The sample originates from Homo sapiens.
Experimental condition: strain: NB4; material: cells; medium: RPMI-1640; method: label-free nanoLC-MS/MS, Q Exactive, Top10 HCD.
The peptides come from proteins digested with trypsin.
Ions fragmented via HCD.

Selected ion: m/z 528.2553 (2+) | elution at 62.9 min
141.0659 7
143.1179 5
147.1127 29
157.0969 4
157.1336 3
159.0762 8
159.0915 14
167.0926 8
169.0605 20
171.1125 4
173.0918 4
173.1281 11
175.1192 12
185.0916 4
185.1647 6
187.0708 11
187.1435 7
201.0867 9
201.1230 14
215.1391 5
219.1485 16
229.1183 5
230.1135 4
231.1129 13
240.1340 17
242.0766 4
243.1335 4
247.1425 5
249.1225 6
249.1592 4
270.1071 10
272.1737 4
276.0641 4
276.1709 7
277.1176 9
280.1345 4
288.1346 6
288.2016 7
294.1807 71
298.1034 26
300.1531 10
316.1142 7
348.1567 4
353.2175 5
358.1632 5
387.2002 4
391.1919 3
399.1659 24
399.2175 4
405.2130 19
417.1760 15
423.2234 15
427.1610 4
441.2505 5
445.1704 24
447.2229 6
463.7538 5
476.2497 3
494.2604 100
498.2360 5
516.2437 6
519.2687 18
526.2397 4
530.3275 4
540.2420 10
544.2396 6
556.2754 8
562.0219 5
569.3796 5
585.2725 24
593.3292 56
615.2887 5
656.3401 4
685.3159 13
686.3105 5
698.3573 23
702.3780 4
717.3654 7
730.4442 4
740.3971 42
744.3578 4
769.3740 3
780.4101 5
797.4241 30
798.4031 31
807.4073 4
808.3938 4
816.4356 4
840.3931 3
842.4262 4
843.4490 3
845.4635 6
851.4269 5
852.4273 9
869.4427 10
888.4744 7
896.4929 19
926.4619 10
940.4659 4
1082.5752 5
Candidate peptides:
1. EGEFVAQ[Deamidated]FK | confident, 99%
Intensity explained: 50%; Bond coverage: 8 of 8; Protein: Proliferation-associated protein 2G4 (PA2G4, Q9UQ80); Residues: 312-320; Species: Homo sapiens; Measured neutral mass: 1054.496 Da
Fragment ions:
- internal-VA-CO, 143.12
- y1, 147.11
- a2, 159.08
- b2-H2O, 169.06
- internal-VA, 171.11
- internal-AQ[Deamidated]-CO, 173.09
- b2, 187.07
- internal-AQ[Deamidated], 201.09
- internal-FV-CO, 219.15
- internal-FV, 247.14
- internal-EF-CO, 249.12
- y2-H2O, 276.17
- internal-EF, 277.12
- y2, 294.18
- b3-H2O, 298.10
- internal-VAQ[Deamidated], 300.15
- b3, 316.11
- internal-AQ[Deamidated]F, 348.16
- y3-H2O, 405.21
- y3, 423.22
- b4-H2O, 445.17
- internal-EFVA, 447.22
- y4-H2O, 476.25
- y4, 494.26
- b5-H2O, 544.24
- y5, 593.33
- y6, 740.40
- y7-H2O, 851.43
- y7, 869.44
- y8, 926.46